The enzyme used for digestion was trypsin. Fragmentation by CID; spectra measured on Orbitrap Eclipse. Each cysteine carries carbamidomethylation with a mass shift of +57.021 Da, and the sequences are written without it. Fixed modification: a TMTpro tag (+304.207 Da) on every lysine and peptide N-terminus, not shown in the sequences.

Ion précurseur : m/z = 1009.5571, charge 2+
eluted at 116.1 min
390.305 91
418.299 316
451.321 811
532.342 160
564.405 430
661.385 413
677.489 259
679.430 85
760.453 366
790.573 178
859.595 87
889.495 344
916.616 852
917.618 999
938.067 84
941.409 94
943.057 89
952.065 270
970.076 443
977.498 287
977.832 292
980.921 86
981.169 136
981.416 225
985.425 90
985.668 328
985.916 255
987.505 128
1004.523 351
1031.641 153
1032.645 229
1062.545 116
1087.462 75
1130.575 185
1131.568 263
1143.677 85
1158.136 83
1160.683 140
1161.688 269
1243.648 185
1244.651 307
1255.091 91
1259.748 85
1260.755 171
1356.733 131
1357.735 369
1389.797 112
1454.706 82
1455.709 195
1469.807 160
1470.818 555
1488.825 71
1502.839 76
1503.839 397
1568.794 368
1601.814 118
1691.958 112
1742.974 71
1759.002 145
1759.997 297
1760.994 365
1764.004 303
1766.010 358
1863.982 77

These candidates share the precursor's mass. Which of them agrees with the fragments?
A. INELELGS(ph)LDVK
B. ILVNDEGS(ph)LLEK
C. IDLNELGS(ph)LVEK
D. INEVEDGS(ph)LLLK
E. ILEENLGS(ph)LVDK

D
Counting the matched b and y ions gives 6 for A, 2 for B, 5 for C, 12 for D and 2 for E.

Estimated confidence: confident, 99%
Labelled peaks:
390.305 → a1+
418.299 → b1+
451.321 → y1+
532.342 → b2+
564.405 → y2+
661.385 → b3+
677.489 → y3+
760.453 → b4+
790.573 → y4+
859.595 → y5-H3PO4+
889.495 → b5+
916.616 → y6-H3PO4+
987.505 → b6-NH3+
1004.523 → b6+
1031.641 → y7-H3PO4+
1130.575 → b8-H3PO4+
1160.683 → y8-H3PO4+
1243.648 → b9-H3PO4+
1259.748 → y9-H3PO4+
1356.733 → b10-H3PO4+
1357.735 → y9+
1454.706 → b10+
1469.807 → b11-H3PO4+
1502.839 → y11-H3PO4+